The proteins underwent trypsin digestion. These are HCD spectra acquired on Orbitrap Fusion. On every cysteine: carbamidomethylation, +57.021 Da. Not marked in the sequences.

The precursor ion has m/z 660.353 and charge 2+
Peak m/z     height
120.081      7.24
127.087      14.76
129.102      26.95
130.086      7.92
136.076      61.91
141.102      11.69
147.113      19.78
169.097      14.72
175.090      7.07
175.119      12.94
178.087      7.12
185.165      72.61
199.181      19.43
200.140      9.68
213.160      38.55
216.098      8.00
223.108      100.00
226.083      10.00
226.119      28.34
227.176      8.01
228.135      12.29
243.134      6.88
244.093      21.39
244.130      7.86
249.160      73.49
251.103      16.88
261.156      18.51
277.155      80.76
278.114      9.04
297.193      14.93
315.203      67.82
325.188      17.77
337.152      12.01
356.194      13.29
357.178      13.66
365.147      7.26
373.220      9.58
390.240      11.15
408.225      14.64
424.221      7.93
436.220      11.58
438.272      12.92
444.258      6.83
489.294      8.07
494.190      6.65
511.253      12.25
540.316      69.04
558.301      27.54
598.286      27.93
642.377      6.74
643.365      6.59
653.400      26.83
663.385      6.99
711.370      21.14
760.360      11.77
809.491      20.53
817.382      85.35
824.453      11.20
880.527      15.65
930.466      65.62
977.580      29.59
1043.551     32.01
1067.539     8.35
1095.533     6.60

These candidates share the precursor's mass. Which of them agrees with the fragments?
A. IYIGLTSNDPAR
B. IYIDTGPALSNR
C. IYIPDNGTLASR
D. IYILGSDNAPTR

Answer D: IYILGSDNAPTR. Count of matched b and y ions: 6 for A, 6 for B, 5 for C and 10 for D.

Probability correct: 99%
Peak annotations:
imm. Y: 136.076
y1: 175.119
a2: 249.160
b2: 277.155
y3-NH3: 356.194
y3: 373.220
b3: 390.240
y4: 444.258
y5: 558.301
y7: 760.360
y8: 817.382
y9: 930.466
y10: 1043.551
Probably co-isolated: SYNELLSSYNK (2+), giving y1 147.113, b2 251.103, y2 261.156, b3 365.147, y3 424.221, b4 494.190, y4 511.253, y5 598.286, y6 711.370, y7 824.453, y9 1067.539